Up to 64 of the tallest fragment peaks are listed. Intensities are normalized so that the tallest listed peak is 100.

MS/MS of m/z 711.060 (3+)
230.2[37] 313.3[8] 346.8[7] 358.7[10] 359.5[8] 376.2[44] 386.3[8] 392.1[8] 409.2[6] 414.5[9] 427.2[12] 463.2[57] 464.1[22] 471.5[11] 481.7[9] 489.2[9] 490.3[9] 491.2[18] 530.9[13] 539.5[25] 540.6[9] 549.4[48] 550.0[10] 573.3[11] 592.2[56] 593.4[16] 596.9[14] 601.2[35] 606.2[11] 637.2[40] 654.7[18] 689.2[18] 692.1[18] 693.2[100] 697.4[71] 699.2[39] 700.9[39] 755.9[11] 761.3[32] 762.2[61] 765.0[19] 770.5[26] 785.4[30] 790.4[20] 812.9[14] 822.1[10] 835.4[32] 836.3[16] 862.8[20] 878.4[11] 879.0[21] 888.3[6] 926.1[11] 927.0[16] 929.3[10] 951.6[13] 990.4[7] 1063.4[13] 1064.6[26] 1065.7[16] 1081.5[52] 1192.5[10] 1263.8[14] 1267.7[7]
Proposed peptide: [+229.1629]-SPQADVAQALDTLESK[+229.1629]
Confidence in the match: 90%
Close rivals: none in contention
Modified residues: a TMT 6/10/11-plex tag on the N-terminus and a TMT 6/10/11-plex tag on K16
Elemental formula: C86[13C]8H157N21[15N]2O32
Calculated mass: 2130.1574 Da
Backbone bonds with an ion: 5 of 15
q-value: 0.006
Protein match: Nicotinate phosphoribosyltransferase (pncB, Q8XDE8)
Neutral mass: 2130.158 Da
Peak assignments: y1 (376.2); a2 (386.3); y2 (463.2); y2 13C (464.1); b9++ (549.4); y3 (592.2); y3 13C (593.4); b10-H2O++ (596.9); b10++ (606.2); b13-H2O++ (761.3); b13++ (770.5); b14++ (835.4); b15++ (878.4)

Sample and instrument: Sample from Escherichia coli. The sample: strain: K-12 ΔrseA ΔrseP (KK377); material: cells; extract: membrane fraction; medium: L broth with 0.4% glucose, 1 mM IPTG, 1 mM cAMP; time: mid-log phase; method: TMT 6-plex, SPS-MS3, Orbitrap Fusion Lumos, CID ion trap MS2; tmt channels: RseP wild type and RseP(E23Q) mutant, 3 replicates each. Proteolytic enzyme: trypsin. Fragment tolerance: 0.5 m/z.